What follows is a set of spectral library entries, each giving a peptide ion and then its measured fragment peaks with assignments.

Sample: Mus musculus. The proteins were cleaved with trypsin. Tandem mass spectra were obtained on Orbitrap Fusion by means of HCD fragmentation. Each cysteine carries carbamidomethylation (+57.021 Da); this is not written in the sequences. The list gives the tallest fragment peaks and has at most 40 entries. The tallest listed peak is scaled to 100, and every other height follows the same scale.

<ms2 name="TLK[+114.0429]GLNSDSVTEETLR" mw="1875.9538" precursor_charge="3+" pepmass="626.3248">
<mz_values>120.081 129.102 130.086 143.118 147.113 175.119 187.144 215.138 219.116 284.196 294.181 389.250 427.693 457.276 494.260 503.261 518.294 562.274 581.284 585.801 594.314 607.341 617.297 617.810 645.280 647.337 717.324 748.384 754.414 758.363 829.401 847.450 854.380 891.472 894.444 934.486 958.443 967.465 990.465 1005.517</mz_values>
<intensity_values>17 18 12 9 21 12 32 8 16 8 40 8 13 9 13 8 21 12 9 8 29 9 11 8 14 29 19 100 16 16 15 16 25 15 15 18 28 15 9 20</intensity_values>
<ion>"" "" "" "" "" "y1+" "a2+" "b2+" "" "" "" "y3+" "" "b3+" "" "" "y4+" "" "" "" "" "" "" "" "" "y5+" "" "y6+" "" "" "" "y7+" "" "" "" "y8+" "" "" "" ""</ion>
</ms2>
Confidence in the match: very strong

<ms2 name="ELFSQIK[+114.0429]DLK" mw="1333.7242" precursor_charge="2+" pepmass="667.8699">
<mz_values>120.081 129.102 130.086 147.113 173.128 175.118 197.128 207.113 215.139 216.098 225.123 235.107 243.133 260.196 358.169 359.028 363.164 372.190 375.223 459.225 471.255 474.268 476.251 587.358 617.361 682.362 686.347 730.445 739.873 757.453 795.451 833.412 840.494 841.481 858.506 859.497 872.490 928.518 945.536 1092.604</mz_values>
<intensity_values>67 9 6 17 9 7 17 8 87 10 10 8 36 23 7 23 7 9 16 6 18 6 6 10 52 13 8 49 8 10 8 6 6 19 23 7 9 9 100 67</intensity_values>
<ion>"immonium F" "y1-H2O+" "y1-NH3+" "y1+" "" "" "" "FS-CO internal" "a2+" "SQ internal" "b2-H2O+" "FS internal" "b2+" "y2+" "K[+114.0429]D internal" "" "FSQ internal" "b3-H2O+" "y3+" "b4-H2O+" "IK[+114.0429]D internal" "" "LFSQ internal" "" "y4+" "" "" "y5+" "" "" "" "" "y6-H2O+" "y6-NH3+" "y6+" "" "" "" "y7+" "y8+"</ion>
</ms2>
Confidence in the match: very strong

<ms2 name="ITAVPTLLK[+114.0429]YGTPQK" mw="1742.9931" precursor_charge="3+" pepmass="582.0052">
<mz_values>103.075 129.102 133.085 136.075 142.122 143.117 147.112 171.113 173.092 173.470 181.098 187.144 197.128 199.107 215.138 226.118 268.165 286.175 294.179 312.191 357.248 372.224 425.275 473.270 512.285 530.292 623.363 667.412 671.383 671.880 680.384 693.355 729.919 830.472 935.495 988.542 1048.577 1161.656 1262.718 1359.759</mz_values>
<intensity_values>14 13 15 10 16 16 11 17 25 17 17 52 33 15 30 15 51 13 18 24 12 61 13 13 9 32 10 19 14 16 100 74 9 13 62 25 53 31 17 57</intensity_values>
<ion>"" "y1-H2O+" "" "immonium Y" "" "AV-CO internal" "y1+" "AV internal" "TA internal" "" "PT-H2O internal" "a2+" "b2-H2O+" "PT internal" "b2+" "PQ internal" "b3-H2O+" "b3+" "PTL-H2O internal" "PTL internal" "" "y3+" "PTLL internal" "y4+" "y5-H2O+" "y5+" "" "PTLLK[+114.0429] internal" "y11-H2O++" "y11-H2O++ iso1" "y11++" "y6+" "y12++" "PTLLK[+114.0429]Y internal" "y7+" "" "y8+" "y9+" "y10+" "y11+"</ion>
</ms2>
Confidence in the match: very strong

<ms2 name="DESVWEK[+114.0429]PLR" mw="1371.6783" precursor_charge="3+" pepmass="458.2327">
<mz_values>120.081 130.065 141.102 159.091 159.112 170.060 175.119 181.061 185.165 187.108 193.131 199.071 213.160 217.082 245.076 285.690 288.202 314.098 314.200 316.128 332.108 341.205 368.229 385.255 413.166 471.761 475.262 499.269 558.266 588.348 589.350 627.394 699.417 701.429 702.434 738.428 756.437 812.480 900.476 942.516</mz_values>
<intensity_values>17 11 6 37 30 5 23 23 9 7 8 12 6 57 27 7 8 23 6 8 10 5 7 100 7 12 7 7 8 6 9 41 5 7 19 5 44 5 5 38</intensity_values>
<ion>"" "" "" "immonium W" "SV-CO internal" "" "y1+" "" "" "SV internal" "y3++" "" "" "a2+" "b2+" "" "y2+" "b3-H2O+" "y4++" "WE internal" "b3+" "" "y3-NH3+" "y3+" "b4-H2O+" "y6++" "" "" "WEK[+114.0429] internal" "" "" "y4+" "" "" "" "y5-H2O+" "y5+" "" "" "y6+"</ion>
</ms2>
Confidence in the match: very strong

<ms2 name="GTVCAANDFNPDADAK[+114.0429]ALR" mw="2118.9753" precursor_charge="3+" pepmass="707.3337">
<mz_values>118.949 120.081 133.043 141.066 159.077 173.476 175.119 204.080 213.087 230.079 232.075 240.134 260.107 275.173 288.203 301.114 303.113 331.144 359.239 372.144 377.146 399.148 471.202 526.782 532.182 535.783 542.242 601.379 672.416 787.443 789.324 858.480 956.496 973.505 1052.551 1070.558 1167.579 1184.598 1331.661 1446.708</mz_values>
<intensity_values>3 15 7 4 5 4 7 4 7 4 6 14 5 3 4 5 7 3 8 4 5 5 4 3 5 22 3 8 17 17 4 27 3 17 5 100 6 21 7 3</intensity_values>
<ion>"" "immonium F" "immonium C(cam)" "b2-H2O+" "b2+" "" "y1+" "CA-CO internal" "PD internal" "ND internal" "CA internal" "b3-H2O+" "VC internal" "" "y2+" "AND internal" "CAA internal" "VCA internal" "y3+" "" "NDF internal" "" "b5-H2O+" "y9-H2O++" "" "y9++" "b6-H2O+" "y4+" "y5+" "y6+" "b8+" "y7+" "" "y8+" "y9-H2O+" "y9+" "y10-NH3+" "y10+" "y11+" "y12+"</ion>
</ms2>
Confidence in the match: very strong